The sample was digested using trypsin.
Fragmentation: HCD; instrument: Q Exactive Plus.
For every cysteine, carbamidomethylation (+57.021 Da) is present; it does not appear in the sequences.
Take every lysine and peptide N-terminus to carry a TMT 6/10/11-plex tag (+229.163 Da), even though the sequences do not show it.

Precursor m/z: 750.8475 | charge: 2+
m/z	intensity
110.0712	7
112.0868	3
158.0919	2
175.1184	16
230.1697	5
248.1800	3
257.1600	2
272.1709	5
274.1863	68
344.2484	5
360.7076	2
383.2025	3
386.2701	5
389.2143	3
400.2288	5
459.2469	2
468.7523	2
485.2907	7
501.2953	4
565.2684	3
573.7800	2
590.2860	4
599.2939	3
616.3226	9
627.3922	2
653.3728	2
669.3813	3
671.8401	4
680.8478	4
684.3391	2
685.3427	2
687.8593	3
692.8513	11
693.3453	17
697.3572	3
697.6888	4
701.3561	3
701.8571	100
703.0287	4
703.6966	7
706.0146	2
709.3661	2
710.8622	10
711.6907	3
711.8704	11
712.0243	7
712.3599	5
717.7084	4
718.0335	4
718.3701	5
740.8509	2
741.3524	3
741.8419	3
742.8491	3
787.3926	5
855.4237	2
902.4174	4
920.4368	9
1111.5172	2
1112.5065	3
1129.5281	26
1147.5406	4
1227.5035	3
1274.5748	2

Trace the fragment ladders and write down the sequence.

The neutral mass of the precursor (m/z 750.8475, 2+) is 1499.680 Da.

With water plus a proton (19.018) as the starting point, the y ladder from the C-terminus reads:
y1 175.1184: +156.1006 = R
y2 274.1863: +99.0679 = V
y3 389.2143: +115.0280 = D
y(n) 718.3701: +329.1558 = an unread stretch
Last y -> MH+ (whole peptide): 782.32 = an unread stretch

b ions read from the N-terminal end; the starting point is a proton (1.007):
b1 386.2701: +385.2628 = R with the terminal +229.16
b2 501.2953: +115.0252 = D
b3 616.3226: +115.0273 = D
b(n) 1227.5035: +611.1809 = an unread stretch
MH+ - H2O - last b ion: 255.17 = a gap that fits R + V (order open)

The complement of y 718.3701 lies 167.00 from b 616.3226: S(+79.97)

These singly charged ions give only part of the sequence: RDDS[Phospho][329.1558]DVR.

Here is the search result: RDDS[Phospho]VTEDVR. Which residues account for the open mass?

Gap 329.1558 -> VTE (329.159)
Its calculated mass is 1499.682 Da, and the precursor gives 1499.680.

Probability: 0.98
What each peak is: 175.1184 -> y1, 274.1863 -> y2, 389.2143 -> y3, 718.3701 -> y6, 386.2701 -> b1, 501.2953 -> b2, 616.3226 -> b3, 1227.5035 -> b8, 158.0919 -> y1-NH3, 257.1600 -> y2-NH3, 787.3926 -> y7-H3PO4, 902.4174 -> y8-H3PO4, 599.2939 -> b3-NH3, 685.3427 -> b4-H3PO4, 1129.5281 -> b8-H3PO4, 565.2684 -> b8-H3PO4(2+), 701.8571 -> parent-H3PO4(2+), 741.8419 -> parent-H2O(2+), 112.0868 -> immonium R-NH3, 230.1697 -> whole tag